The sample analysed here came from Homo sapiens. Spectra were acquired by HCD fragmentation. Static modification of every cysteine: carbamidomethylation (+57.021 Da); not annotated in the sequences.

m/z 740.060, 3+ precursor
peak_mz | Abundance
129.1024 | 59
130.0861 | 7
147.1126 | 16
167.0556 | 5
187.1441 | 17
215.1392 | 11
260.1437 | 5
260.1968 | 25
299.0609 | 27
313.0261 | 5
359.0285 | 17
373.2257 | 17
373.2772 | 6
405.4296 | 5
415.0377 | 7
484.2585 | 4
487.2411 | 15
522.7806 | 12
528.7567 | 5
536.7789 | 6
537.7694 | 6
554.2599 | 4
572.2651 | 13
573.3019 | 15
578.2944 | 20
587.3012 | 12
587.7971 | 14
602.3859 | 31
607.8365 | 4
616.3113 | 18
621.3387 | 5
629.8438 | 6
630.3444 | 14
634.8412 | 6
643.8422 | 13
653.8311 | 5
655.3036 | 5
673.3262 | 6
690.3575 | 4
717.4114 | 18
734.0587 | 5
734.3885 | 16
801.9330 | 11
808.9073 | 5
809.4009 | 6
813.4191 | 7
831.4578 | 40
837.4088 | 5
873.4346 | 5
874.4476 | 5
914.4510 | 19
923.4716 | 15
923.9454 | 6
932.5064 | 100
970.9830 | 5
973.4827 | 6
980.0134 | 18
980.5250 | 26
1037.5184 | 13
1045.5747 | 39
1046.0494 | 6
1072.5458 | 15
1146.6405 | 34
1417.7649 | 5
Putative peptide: KMIQDGKGDVTITNDGATILK
Est. probability: 99%
Could also be: none in contention
Mods: none
Formula: C94H164N26O33S
Calculated mass: 2217.1675 Da
Share of listed intensity explained: 72%
Protein match: T-complex protein 1 subunit delta (CCT4, P50991)
Protein positions: 59-79
Protein's organism: Homo sapiens
Observed mass: 2217.158 Da
Residues whose order the peaks leave open: K1-M2, Q4-D5, G8-D9, A17-T18
Fragment annotation: y9 = 932.5064, y1-H2O = 129.1024, y8 = 831.4578, y10 = 1045.5747, y11 = 1146.6405, y6 = 602.3859, y2 = 260.1968, b11-H2O++ = 578.2944, b18-H2O++ = 914.4510, y7 = 717.4114, b19++ = 980.0134, b5 = 616.3113, b3 = 373.2257, y3++ = 187.1441, precursor-NH3+++ = 734.3885, y1 = 147.1126, b10 = 1072.5458, b18++ = 923.4716, b9++ = 487.2411, b12++ = 643.8422, b11++ = 587.3012, internal-TI = 215.1392, y16++ = 801.9330, y1-NH3 = 130.0861, b12-H2O++ = 634.8412, y3 = 373.2772, b10++ = 536.7789, b9 = 973.4827, b6 = 673.3262, b16++ = 837.4088, b19-H2O++ = 970.9830, b15++ = 808.9073, b2 = 260.1437, y14 = 1417.7649, precursor-H2O+++ = 734.0587, b4-NH3 = 484.2585